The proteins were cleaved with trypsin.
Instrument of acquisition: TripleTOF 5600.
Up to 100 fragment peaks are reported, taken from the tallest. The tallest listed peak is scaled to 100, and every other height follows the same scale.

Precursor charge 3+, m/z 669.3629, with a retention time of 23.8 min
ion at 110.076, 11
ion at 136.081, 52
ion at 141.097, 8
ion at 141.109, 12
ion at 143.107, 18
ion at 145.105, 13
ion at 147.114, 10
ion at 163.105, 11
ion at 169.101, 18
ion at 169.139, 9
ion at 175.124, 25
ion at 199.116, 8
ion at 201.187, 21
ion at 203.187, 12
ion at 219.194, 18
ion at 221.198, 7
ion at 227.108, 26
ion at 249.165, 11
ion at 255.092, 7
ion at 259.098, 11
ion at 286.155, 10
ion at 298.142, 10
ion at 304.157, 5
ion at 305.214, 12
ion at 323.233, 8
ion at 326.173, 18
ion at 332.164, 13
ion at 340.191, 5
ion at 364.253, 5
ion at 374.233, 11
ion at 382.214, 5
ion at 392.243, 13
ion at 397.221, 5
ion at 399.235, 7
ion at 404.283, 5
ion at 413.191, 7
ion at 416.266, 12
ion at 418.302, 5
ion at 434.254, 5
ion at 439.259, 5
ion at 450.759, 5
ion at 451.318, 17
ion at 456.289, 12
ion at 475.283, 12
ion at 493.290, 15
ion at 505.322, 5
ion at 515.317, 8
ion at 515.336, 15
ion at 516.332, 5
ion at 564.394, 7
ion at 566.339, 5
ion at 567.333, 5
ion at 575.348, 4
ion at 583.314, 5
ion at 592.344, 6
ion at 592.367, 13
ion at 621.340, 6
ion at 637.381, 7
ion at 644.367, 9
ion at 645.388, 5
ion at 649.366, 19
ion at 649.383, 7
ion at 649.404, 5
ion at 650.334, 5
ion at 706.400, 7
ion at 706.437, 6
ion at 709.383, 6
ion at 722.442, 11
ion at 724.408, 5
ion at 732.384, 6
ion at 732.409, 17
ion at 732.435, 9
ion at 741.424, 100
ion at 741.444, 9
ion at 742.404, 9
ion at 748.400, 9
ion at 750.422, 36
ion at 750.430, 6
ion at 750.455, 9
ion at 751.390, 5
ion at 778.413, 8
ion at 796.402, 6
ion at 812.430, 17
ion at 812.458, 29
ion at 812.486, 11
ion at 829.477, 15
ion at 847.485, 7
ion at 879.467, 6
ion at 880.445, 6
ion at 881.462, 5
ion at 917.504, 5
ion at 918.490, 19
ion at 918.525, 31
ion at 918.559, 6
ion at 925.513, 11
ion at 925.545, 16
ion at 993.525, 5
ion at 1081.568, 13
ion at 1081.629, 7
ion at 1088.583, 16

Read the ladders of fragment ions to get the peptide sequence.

The 3+ precursor ion, m/z 669.3629, has neutral mass 2005.067 Da.

In the y series, reading runs from the C-terminus and begins at water plus a proton (19.018):
y? 416.266: +397.248 = a gap (residues unknown)
y? 515.336: +99.070 = V
y? 644.367: +129.031 = E
y? 741.424: +97.057 = P
y? 812.458: +71.034 = A
y? 925.545: +113.087 = L/I
The whole peptide (MH+) lies 1080.53 above the last y ion, matching a gap (residues unknown)

b series, read from the N-terminus, beginning at a proton (1.007):
b1 392.243: +391.236 = S with the terminal +304.21
b2 493.290: +101.047 = T
b3 592.367: +99.077 = V
b4 649.383: +57.016 = G
b5 750.430: +101.047 = T
b6 847.485: +97.055 = P
b7 918.525: +71.040 = A

The complement of y 925.545 lies 163.01 from b 918.525: Y

From these steps alone: (+304.21)-STVGTPAYLAPEV<gap 397.248>. Leu and Ile weigh the same, so both are written L.

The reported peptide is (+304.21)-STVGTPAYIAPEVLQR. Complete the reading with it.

LQR accounts for the 397.248 gap (calc. 397.244).
Its calculated mass is 2005.115 Da, and the precursor gives 2005.067.

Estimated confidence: 0.99
Fragment annotation: 286.155 is y2-NH3, 298.142 is internal APE, 305.214 is whole tag, 326.173 is internal PEV, 364.253 is a1, 392.243 is b1, 399.235 is y3-NH3, 416.266 is y3, 475.283 is b2-H2O, 493.290 is b2, 515.336 is y4, 592.367 is b3, 644.367 is y5, 649.383 is b4, 724.408 is y6-NH3, 732.409 is b5-H2O, 741.424 is y6, 750.430 is b5, 812.458 is y7, 829.477 is b6-H2O, 847.485 is b6, 918.525 is b7, 925.545 is y8, 1081.568 is b8